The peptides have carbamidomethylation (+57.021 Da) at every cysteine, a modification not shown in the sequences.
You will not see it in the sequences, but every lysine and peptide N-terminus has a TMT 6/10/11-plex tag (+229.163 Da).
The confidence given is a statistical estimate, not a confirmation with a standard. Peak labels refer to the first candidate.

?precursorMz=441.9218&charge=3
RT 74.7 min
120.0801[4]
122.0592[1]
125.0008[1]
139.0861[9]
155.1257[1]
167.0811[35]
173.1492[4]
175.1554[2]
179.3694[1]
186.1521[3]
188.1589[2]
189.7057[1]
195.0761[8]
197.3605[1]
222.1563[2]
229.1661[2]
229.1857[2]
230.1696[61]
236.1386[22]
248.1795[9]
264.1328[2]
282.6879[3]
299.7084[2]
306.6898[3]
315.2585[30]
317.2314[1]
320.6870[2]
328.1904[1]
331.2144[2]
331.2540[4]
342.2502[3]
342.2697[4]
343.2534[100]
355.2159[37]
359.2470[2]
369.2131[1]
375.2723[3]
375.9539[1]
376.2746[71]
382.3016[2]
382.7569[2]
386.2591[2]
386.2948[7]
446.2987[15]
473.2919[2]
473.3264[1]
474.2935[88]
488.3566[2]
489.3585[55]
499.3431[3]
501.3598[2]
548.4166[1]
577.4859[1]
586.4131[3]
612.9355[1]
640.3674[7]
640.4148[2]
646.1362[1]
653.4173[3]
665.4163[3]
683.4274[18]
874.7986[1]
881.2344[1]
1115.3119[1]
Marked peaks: 230.1696 tag ion, 315.2585 a1, 343.2534 b1, 359.2470 y1-NH3, 376.2746 y1, 446.2987 a2, 474.2935 b2, 489.3585 y2, 586.4131 y3, 640.3674 b4-H3PO4
Assignment: LMPS[+79.9663]PLK
Estimated confidence: 98%
Formula: C52[13C]8H105N10[15N]2O16PS
Precursor mass error: -0.2 ppm
Explained intensity: 65%
Bond coverage: 5 of 6
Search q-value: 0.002
Source protein: Kinesin-like protein KIF18A (KIF18A, Q8NI77)
Position in protein: 671-677
Precursor neutral mass: 1322.744 Da
Order not fixed by the main ion series: P3-S4

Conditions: Sample: Homo sapiens. Recorded for this sample: strain: HuCCT1; material: biliary tract cancer cells; extract: IMAC phosphopeptide enrichment. Peptides were produced with trypsin as the protease. Source instrument: Q Exactive.